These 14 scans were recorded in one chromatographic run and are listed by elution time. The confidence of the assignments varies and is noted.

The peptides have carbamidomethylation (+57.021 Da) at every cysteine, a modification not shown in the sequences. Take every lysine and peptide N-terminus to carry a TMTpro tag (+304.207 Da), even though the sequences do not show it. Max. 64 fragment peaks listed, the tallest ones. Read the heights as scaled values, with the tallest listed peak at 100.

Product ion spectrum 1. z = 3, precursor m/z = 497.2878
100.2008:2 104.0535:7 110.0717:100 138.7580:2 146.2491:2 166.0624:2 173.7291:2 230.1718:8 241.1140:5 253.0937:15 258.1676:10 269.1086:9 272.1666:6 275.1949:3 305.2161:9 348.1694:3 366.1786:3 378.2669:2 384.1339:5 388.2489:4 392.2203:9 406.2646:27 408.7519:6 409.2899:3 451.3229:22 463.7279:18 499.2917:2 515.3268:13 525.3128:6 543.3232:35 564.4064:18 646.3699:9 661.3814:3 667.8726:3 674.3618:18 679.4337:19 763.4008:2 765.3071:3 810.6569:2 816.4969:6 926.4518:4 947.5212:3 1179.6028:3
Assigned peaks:
| m/z | ion |
|---|---|
| 104.0535 | M immonium |
| 110.0717 | H immonium |
| 241.1140 | internal HM-CO |
| 253.0937 | internal HD |
| 269.1086 | internal HM |
| 272.1666 | b2^2 |
| 305.2161 | cleaved tag |
| 366.1786 | internal HDL |
| 378.2669 | a1 |
| 384.1339 | internal MHD |
| 406.2646 | b1 |
| 408.7519 | y4^2 |
| 451.3229 | y1 |
| 463.7279 | b5^2 |
| 515.3268 | a2 |
| 525.3128 | b2-H2O |
| 543.3232 | b2 |
| 564.4064 | y2 |
| 646.3699 | a3 |
| 674.3618 | b3 |
| 679.4337 | y3 |
| 816.4969 | y4 |
| 926.4518 | b5 |
| 947.5212 | y5 |
Peptide call: THMHDLK (near certain, 99%)
PTMs: only the fixed ones; Precursor error: +3.2 ppm

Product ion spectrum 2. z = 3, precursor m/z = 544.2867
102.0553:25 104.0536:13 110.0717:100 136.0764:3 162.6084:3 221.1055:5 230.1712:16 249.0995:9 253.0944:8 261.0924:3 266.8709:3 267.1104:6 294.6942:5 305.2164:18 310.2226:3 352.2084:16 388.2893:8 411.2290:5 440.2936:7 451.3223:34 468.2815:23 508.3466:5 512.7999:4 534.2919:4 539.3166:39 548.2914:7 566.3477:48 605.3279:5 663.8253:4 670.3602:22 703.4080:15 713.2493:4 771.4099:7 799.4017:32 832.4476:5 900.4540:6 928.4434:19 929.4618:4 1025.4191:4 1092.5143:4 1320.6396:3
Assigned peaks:
| m/z | ion |
|---|---|
| 102.0553 | E immonium |
| 104.0536 | M immonium |
| 110.0717 | H immonium |
| 136.0764 | Y immonium |
| 249.0995 | internal EH-H2O |
| 253.0944 | internal HD |
| 261.0924 | internal ME |
| 267.1104 | internal EH |
| 305.2164 | cleaved tag |
| 352.2084 | y3^2 |
| 451.3223 | y1 |
| 468.2815 | b1 |
| 539.3166 | b2 |
| 566.3477 | y2 |
| 670.3602 | b3 |
| 703.4080 | y3 |
| 771.4099 | a4 |
| 799.4017 | b4 |
| 832.4476 | y4 |
| 900.4540 | a5 |
| 928.4434 | b5 |
Peptide call: YAMEEHDK (near certain, 99%)
PTMs: only the fixed ones; Precursor error: +4.0 ppm; Organism: Mus musculus

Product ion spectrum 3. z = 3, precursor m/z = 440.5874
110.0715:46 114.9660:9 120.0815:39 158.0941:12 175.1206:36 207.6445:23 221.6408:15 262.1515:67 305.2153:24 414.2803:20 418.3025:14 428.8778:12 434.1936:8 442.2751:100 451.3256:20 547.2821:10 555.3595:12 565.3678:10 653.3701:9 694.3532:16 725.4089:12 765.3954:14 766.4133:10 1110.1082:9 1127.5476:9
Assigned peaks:
| m/z | ion |
|---|---|
| 110.0715 | H immonium |
| 120.0815 | F immonium |
| 158.0941 | y1-NH3 |
| 175.1206 | y1 |
| 221.6408 | b1^2 |
| 262.1515 | y2 |
| 305.2153 | cleaved tag |
| 414.2803 | a1 |
| 442.2751 | b1 |
| 547.2821 | y5 |
| 555.3595 | b2 |
| 694.3532 | y6 |
| 765.3954 | y7 |
Peptide call: HIAFIGDSR (near certain, 99%)
PTMs: only the fixed ones; Precursor error: +6.5 ppm; Organism: Mus musculus

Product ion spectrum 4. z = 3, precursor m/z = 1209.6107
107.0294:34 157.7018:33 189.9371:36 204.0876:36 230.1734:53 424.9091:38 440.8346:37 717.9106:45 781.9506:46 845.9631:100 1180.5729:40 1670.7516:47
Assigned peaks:
| m/z | ion |
|---|---|
| 717.9106 | b7^2 |
| 781.9506 | b8^2 |
| 845.9631 | b9^2 |
| 1180.5729 | y11 |
Peptide call: VEDKQPEQQPAVCEAEGQLTSTSETTR (toss-up, 60%)

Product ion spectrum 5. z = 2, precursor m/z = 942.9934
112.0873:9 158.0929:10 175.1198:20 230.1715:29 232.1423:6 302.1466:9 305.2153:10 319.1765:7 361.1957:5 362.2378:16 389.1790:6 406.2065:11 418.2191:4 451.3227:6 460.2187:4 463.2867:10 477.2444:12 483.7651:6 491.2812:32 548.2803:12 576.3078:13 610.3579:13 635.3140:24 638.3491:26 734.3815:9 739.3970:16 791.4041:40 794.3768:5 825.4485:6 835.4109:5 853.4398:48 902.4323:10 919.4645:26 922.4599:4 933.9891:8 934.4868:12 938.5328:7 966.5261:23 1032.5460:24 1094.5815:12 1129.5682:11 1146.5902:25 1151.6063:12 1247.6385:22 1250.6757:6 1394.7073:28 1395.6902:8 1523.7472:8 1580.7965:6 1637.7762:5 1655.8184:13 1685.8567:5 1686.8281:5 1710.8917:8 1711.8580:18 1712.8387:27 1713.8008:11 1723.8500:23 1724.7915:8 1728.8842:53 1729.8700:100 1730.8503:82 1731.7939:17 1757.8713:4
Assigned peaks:
| m/z | ion |
|---|---|
| 112.0873 | R-NH3 immonium |
| 158.0929 | y1-NH3 |
| 175.1198 | y1 |
| 232.1423 | y2 |
| 302.1466 | y3-NH3 |
| 305.2153 | cleaved tag |
| 319.1765 | y3 |
| 362.2378 | b1 |
| 389.1790 | y4-NH3 |
| 406.2065 | y4 |
| 460.2187 | y5-NH3 |
| 463.2867 | a2 |
| 477.2444 | y5 |
| 491.2812 | b2 |
| 548.2803 | y6 |
| 610.3579 | a3 |
| 635.3140 | y7 |
| 638.3491 | b3 |
| 734.3815 | y8 |
| 739.3970 | b4 |
| 791.4041 | y9 |
| 825.4485 | a5 |
| 853.4398 | b5 |
| 902.4323 | y10-NH3 |
| 919.4645 | y10 |
| 933.9891 | precursor-H2O^2 |
| 934.4868 | precursor-NH3^2 |
| 938.5328 | a6 |
| 966.5261 | b6 |
| 1032.5460 | y11 |
| 1094.5815 | b7 |
| 1129.5682 | y12-NH3 |
| 1146.5902 | y12 |
| 1151.6063 | b8 |
| 1247.6385 | y13 |
| 1250.6757 | b9 |
| 1394.7073 | y14 |
| 1523.7472 | y15 |
Peptide call: GEFTNLQGVSAASSGR (near certain, 99%)
PTMs: only the fixed ones; Precursor error: +3.2 ppm; Organism: Mus musculus

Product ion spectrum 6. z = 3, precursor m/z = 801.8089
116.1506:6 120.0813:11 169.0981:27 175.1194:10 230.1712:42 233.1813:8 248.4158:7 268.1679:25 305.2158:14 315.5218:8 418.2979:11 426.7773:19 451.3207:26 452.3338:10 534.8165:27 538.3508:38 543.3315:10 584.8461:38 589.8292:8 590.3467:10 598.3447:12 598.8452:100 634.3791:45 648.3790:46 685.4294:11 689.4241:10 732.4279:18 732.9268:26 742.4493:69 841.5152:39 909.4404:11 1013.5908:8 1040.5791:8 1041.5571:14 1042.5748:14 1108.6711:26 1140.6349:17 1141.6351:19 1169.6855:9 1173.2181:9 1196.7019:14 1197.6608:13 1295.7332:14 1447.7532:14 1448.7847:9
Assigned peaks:
| m/z | ion |
|---|---|
| 120.0813 | F immonium |
| 169.0981 | internal PA |
| 268.1679 | internal VPA |
| 305.2158 | cleaved tag |
| 426.7773 | b2^2 |
| 451.3207 | y1 |
| 534.8165 | b4^2 |
| 538.3508 | y2 |
| 589.8292 | b5-H2O^2 |
| 598.8452 | b5^2 |
| 648.3790 | b6^2 |
| 685.4294 | y3 |
| 732.4279 | b8^2 |
| 732.9268 | b8^2 M+1 |
| 742.4493 | y4 |
| 841.5152 | y5 |
| 1108.6711 | y8 |
| 1295.7332 | b6 |
Peptide call: KDESQVPAVVGFSK (near certain, 99%)
PTMs: only the fixed ones; Precursor error: +2.4 ppm; Organism: Mus musculus

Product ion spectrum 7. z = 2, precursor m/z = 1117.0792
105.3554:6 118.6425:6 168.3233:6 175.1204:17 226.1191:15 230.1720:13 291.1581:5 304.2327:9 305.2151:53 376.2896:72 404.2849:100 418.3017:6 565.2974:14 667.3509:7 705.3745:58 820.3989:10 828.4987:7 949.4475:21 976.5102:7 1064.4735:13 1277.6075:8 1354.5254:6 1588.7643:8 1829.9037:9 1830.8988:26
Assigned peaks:
| m/z | ion |
|---|---|
| 175.1204 | y1 |
| 226.1191 | internal PQ |
| 305.2151 | cleaved tag |
| 376.2896 | a1 |
| 404.2849 | b1 |
| 705.3745 | y6 |
| 820.3989 | y7 |
| 828.4987 | b5 |
| 949.4475 | y8 |
| 1064.4735 | y9 |
Peptide call: VPQQAELVDEDAMSQIR (very likely, 90%)
PTMs: only the fixed ones; Precursor error: +2.6 ppm; Organism: Mus musculus

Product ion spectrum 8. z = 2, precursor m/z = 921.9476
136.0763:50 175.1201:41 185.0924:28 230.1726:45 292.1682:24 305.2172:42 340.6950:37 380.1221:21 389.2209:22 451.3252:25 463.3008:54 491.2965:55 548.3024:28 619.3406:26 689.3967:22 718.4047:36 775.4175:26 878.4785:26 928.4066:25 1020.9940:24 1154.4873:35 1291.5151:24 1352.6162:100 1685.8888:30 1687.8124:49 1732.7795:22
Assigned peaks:
| m/z | ion |
|---|---|
| 136.0763 | Y immonium |
| 175.1201 | y1 |
| 305.2172 | cleaved tag |
| 463.3008 | a1 |
| 491.2965 | b1 |
| 689.3967 | b3 |
| 928.4066 | y7 |
| 1352.6162 | y11 |
Peptide call: WPTPECEMVAYR (very likely, 90%)
PTMs: only the fixed ones; Precursor error: +2.2 ppm; Organism: Mus musculus

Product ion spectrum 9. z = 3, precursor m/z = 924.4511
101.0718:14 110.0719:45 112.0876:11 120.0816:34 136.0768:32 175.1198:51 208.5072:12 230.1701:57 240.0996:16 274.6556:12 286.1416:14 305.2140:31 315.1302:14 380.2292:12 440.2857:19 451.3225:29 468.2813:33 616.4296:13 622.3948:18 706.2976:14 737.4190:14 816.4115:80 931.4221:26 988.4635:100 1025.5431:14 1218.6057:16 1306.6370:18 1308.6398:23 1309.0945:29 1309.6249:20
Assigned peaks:
| m/z | ion |
|---|---|
| 112.0876 | R-NH3 immonium |
| 120.0816 | F immonium |
| 136.0768 | Y immonium |
| 175.1198 | y1 |
| 286.1416 | internal GDL |
| 305.2140 | cleaved tag |
| 440.2857 | a1 |
| 468.2813 | b1 |
| 816.4115 | y6 |
| 931.4221 | b5 |
| 988.4635 | y8 |
Peptide call: YTSCDTGFKDGDLFMSYR (very likely, 90%)
PTMs: only the fixed ones; Precursor error: +3.1 ppm; Organism: Mus musculus

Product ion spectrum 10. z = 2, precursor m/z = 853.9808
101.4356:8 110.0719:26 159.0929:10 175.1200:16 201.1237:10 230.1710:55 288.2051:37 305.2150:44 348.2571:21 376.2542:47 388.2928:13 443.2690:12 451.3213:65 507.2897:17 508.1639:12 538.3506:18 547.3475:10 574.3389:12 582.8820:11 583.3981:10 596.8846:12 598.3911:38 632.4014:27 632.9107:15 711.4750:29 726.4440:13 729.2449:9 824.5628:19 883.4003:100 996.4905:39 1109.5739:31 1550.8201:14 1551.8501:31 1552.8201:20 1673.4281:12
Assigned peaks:
| m/z | ion |
|---|---|
| 305.2150 | cleaved tag |
| 348.2571 | a1 |
| 376.2542 | b1 |
| 451.3213 | y1 |
| 507.2897 | b2 |
| 598.3911 | y2 |
| 711.4750 | y3 |
| 824.5628 | y4 |
| 883.4003 | b5 |
| 996.4905 | b6 |
| 1109.5739 | b7 |
Peptide call: AMCTDILFK (near certain, 99%)
PTMs: only the fixed ones; Precursor error: +4.6 ppm; Organism: Mus musculus

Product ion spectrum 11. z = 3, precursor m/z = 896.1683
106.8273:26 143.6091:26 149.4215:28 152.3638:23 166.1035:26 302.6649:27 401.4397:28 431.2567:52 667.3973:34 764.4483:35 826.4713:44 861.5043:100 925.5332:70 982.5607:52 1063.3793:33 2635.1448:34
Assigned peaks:
| m/z | ion |
|---|---|
| 431.2567 | y5^2 |
| 667.3973 | y3 |
| 764.4483 | y4 |
| 826.4713 | b5 |
| 861.5043 | y5 |
| 925.5332 | b6 |
| 982.5607 | b7 |
Peptide call: FSSSIVGPYDEIILPPESK (very likely, 90%)
PTMs: only the fixed ones; Precursor error: +2.5 ppm; Organism: Mus musculus

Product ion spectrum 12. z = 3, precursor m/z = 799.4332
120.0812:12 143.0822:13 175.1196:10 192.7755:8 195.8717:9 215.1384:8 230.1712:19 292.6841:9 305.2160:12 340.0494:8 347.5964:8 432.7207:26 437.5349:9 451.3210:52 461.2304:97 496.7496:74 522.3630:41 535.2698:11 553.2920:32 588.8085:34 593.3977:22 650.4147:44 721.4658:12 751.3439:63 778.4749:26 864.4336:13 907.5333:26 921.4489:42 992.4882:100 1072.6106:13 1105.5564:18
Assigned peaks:
| m/z | ion |
|---|---|
| 143.0822 | internal AA |
| 305.2160 | cleaved tag |
| 451.3210 | y1 |
| 522.3630 | y2 |
| 535.2698 | b2 |
| 593.3977 | y3 |
| 650.4147 | y4 |
| 721.4658 | y5 |
| 751.3439 | b4 |
| 778.4749 | y6 |
| 864.4336 | b5 |
| 907.5333 | y7 |
| 921.4489 | b6 |
| 992.4882 | b7 |
| 1105.5564 | b8 |
Peptide call: DDTDLGALAAEIEGAGAAK (near certain, 99%)
PTMs: only the fixed ones; Precursor error: +2.1 ppm; Organism: Mus musculus

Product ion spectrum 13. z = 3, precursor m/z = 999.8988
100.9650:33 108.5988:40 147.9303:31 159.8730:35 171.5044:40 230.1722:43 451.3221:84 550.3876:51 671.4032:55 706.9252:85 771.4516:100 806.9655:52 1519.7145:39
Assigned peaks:
| m/z | ion |
|---|---|
| 451.3221 | y1 |
| 550.3876 | y2 |
| 671.4032 | b6^2 |
| 706.9252 | b7^2 |
| 771.4516 | b8^2 |
| 806.9655 | b9^2 |
Peptide call: EKFSQLAEAYEVLSDEVK (very likely, 90%)
PTMs: only the fixed ones; Precursor error: +7.3 ppm; Organism: Mus musculus

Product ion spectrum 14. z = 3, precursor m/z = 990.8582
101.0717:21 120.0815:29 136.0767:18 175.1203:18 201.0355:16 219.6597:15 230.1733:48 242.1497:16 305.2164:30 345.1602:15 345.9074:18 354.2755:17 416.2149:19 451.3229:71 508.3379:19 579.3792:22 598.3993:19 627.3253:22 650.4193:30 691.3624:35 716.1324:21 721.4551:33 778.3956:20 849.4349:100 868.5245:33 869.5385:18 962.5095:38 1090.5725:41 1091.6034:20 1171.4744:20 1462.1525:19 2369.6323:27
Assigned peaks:
| m/z | ion |
|---|---|
| 101.0717 | Q immonium |
| 120.0815 | F immonium |
| 136.0767 | Y immonium |
| 242.1497 | internal LQ |
| 305.2164 | cleaved tag |
| 345.1602 | internal MNV |
| 451.3229 | y1 |
| 579.3792 | y2 |
| 650.4193 | y3 |
| 691.3624 | b4 |
| 721.4551 | y4 |
| 778.3956 | b5 |
| 849.4349 | b6 |
| 868.5245 | y5 |
| 962.5095 | b7 |
| 1090.5725 | b8 |
Peptide call: AAEDSALQYMNFMNVIFAAQK (near certain, 99%)
PTMs: only the fixed ones; Precursor error: +8.5 ppm; Organism: Mus musculus

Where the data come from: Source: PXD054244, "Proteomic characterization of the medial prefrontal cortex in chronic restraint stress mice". Organism(s): Mus musculus. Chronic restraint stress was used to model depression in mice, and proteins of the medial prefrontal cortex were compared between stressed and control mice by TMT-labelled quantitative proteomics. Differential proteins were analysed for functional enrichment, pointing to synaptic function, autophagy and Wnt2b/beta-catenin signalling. Experimental condition: material: medial prefrontal cortex. Digestion was done with trypsin. The measurements were made on Orbitrap Fusion Lumos.